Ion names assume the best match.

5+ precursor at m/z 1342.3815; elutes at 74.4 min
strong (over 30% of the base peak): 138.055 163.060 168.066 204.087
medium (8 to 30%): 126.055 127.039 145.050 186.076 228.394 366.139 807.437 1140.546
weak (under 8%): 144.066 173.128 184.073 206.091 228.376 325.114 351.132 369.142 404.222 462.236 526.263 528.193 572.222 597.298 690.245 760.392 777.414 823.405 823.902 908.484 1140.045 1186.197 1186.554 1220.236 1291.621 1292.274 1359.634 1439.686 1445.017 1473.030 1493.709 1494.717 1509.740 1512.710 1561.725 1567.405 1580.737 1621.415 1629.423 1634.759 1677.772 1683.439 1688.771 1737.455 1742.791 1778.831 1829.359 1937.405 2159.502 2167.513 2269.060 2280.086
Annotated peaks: none made
Potential peptides: unidentified

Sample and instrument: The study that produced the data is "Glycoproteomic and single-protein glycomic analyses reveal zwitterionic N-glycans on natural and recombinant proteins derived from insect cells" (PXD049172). The study covers Spodoptera frugiperda and Trichoplusia ni. Sample conditions: strain: Sf9; material: whole cell lysate; medium: IPL-41 medium without additives; time: 4 days; extract: tryptic glycopeptides, IP-HILIC enriched; fraction: IP-HILIC fraction 35. The digestion used trypsin. For these measurements the instrument was Orbitrap Exploris 480.